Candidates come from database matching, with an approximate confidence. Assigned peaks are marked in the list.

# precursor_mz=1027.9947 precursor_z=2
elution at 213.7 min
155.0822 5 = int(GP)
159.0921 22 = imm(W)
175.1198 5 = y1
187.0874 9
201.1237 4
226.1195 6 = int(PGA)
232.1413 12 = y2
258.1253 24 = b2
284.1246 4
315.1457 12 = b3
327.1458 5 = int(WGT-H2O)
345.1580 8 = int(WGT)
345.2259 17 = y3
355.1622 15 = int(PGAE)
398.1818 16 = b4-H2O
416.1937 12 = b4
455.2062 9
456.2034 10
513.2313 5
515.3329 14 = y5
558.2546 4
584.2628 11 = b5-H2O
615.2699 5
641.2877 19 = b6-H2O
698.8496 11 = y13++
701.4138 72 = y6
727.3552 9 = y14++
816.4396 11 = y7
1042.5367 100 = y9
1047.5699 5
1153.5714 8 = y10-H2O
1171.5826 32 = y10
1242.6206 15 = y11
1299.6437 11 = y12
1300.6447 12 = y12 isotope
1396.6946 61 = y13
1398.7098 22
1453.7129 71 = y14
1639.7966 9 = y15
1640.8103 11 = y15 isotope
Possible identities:
- AWGTWGPGAEPEDWGILGR, 99%
PTMs: none
Theoretical neutral mass: 2053.9646 Da
Error: +5.0 ppm
Share of listed intensity explained: 89%
Protein match: Apolipoprotein B receptor (APOBR, Q0VD83)
Precursor neutral mass: 2053.975 Da

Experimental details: Sample from Homo sapiens. Sample conditions: material: colon mucosa biopsy (sigmoid); clinical group: ulcerative colitis (non-inflamed tissue); method: nanoLC C18, Q Exactive Plus, positive DDA, label-free. Digestion protease: trypsin. Which fragmentation method? HCD.